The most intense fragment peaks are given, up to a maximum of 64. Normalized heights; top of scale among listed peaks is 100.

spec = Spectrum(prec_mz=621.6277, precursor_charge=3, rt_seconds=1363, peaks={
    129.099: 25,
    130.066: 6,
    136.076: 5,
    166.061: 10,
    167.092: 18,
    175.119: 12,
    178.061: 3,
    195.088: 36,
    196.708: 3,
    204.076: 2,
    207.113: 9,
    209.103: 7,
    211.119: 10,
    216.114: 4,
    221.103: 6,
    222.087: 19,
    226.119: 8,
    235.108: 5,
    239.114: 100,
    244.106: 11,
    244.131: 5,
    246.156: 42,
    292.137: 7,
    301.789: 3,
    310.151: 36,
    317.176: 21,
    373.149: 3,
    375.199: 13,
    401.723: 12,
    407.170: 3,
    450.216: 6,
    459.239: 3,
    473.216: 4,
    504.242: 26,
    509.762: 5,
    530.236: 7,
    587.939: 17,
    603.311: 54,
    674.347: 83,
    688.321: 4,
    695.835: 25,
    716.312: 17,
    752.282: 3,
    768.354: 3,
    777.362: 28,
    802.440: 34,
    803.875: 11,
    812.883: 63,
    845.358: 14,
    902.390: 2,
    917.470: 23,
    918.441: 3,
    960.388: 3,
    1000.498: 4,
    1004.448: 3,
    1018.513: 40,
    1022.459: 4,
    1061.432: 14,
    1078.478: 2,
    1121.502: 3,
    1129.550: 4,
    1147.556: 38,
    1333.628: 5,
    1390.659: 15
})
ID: THAYGWETDKAVEEAR, probability 0.99
Mods: none | Calculated monoisotopic mass: 1861.8595 Da | Backbone bonds with an ion: 14 of 15 | Protein: cysteine desulfurase (SMACR_07518, A0A8S8ZY65) | Location: 139-154 | Taxon: Sordaria macrospora | Residues the ladder does not order: T1-H2
Interpreted peaks:
136.076	immonium Y
175.119	y1
207.113	int AY-CO
209.103	int HA
211.119	a2
216.114	int GW-CO
221.103	b2-H2O
235.108	int AY
239.114	b2
244.106	int GW
244.131	int DK
246.156	y2
292.137	b3-H2O
310.151	b3
373.149	int GWE
375.199	y3
401.723	y7²⁺
407.170	int YGW
459.239	y8²⁺
473.216	b4
504.242	y4
509.762	y9²⁺
530.236	b5
603.311	y5
674.347	y6
688.321	a6
695.835	y12²⁺
716.312	b6
768.354	y13-H2O²⁺
777.362	y13²⁺
802.440	y7
803.875	y14-H2O²⁺
812.883	y14²⁺
845.358	b7
917.470	y8
1000.498	y9-H2O
1018.513	y9
1061.432	b9
1129.550	y10-H2O
1147.556	y10
1333.628	y11
1390.659	y12

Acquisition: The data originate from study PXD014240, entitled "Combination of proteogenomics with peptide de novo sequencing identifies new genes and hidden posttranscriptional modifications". Organism of origin: Sordaria macrospora. The sample: strain: R19027 (wild type); genotype: wild type; genome: PRJNA391581; material: mycelium; time: 7 days; medium: BMM liquid medium; method: trypsin digestion, pH 8. Proteins were proteolysed with trypsin.